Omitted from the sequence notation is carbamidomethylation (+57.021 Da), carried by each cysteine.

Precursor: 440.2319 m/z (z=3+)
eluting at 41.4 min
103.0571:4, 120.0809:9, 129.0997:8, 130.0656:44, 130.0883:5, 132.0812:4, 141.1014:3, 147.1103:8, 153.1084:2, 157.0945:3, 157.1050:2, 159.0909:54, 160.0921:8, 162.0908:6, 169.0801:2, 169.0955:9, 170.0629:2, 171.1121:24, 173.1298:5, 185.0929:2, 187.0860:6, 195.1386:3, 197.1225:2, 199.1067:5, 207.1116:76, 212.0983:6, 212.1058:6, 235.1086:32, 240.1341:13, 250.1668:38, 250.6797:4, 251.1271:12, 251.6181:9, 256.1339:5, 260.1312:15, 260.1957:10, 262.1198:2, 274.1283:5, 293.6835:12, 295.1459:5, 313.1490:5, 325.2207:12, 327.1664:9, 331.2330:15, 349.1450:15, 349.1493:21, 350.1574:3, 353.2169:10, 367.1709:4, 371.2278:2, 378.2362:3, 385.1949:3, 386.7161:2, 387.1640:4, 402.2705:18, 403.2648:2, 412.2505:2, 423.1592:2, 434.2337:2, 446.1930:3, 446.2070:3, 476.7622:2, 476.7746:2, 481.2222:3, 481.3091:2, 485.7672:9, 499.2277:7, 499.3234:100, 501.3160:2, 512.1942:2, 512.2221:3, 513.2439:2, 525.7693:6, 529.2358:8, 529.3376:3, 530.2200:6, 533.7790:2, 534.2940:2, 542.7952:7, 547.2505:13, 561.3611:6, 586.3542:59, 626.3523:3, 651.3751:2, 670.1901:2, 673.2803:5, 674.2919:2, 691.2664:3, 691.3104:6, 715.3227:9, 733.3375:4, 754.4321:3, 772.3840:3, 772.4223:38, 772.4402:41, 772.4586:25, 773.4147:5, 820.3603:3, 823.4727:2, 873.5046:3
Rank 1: SFNPTWSPAAIK (prob. 0.99)
PTMs: none
Molecular formula: C62H91N15O17
Monoisotopic mass: 1317.6717 Da
Explained intensity: 69%
Bond coverage: 10 of 11
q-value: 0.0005
Precursor neutral mass: 1317.674 Da
Stretches of unproven order: S1-F2
Assignments: 120.0809 = imm. F; 129.0997 = y1-H2O; 130.0883 = y1-NH3; 141.1014 = int PA-CO; 147.1103 = y1; 157.0945 = int SP-CO; 159.0909 = imm. W; 160.0921 = imm. W isotope; 169.0955 = int PA; 171.1121 = int PT-CO; 185.0929 = int SP; 199.1067 = int PT; 207.1116 = a2; 212.1058 = int NP; 235.1086 = b2; 240.1341 = int PAA; 250.1668 = y5^2+; 256.1339 = int SPA; 260.1957 = y2; 262.1198 = int FN; 293.6835 = y6^2+; 313.1490 = int NPT; 327.1664 = int SPAA; 331.2330 = y3; 349.1493 = b3; 350.1574 = b3 isotope; 353.2169 = int PAAI; 386.7161 = y7^2+; 402.2705 = y4; 434.2337 = parent-H2O^3+; 446.2070 = b4; 476.7622 = y9-H2O^2+; 485.7672 = y9^2+; 499.2277 = int NPTW; 499.3234 = y5; 529.2358 = b5-H2O; 530.2200 = b5-NH3; 533.7790 = y10-H2O^2+; 534.2940 = y10-NH3^2+; 542.7952 = y10^2+; 547.2505 = b5; 586.3542 = y6; 715.3227 = b6-H2O; 733.3375 = b6; 754.4321 = y7-H2O; 772.4402 = y7; 820.3603 = b7; 873.5046 = y8

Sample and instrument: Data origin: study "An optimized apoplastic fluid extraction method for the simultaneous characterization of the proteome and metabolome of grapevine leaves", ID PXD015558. The material is from Vitis vinifera. Conditions of this sample: material: leaf apoplastic fluid; extract: apoplastic proteins, methanol/ammonium acetate precipitated, in-gel trypsin digest. Proteins were subjected to digestion with trypsin. Data were collected on TripleTOF 6600.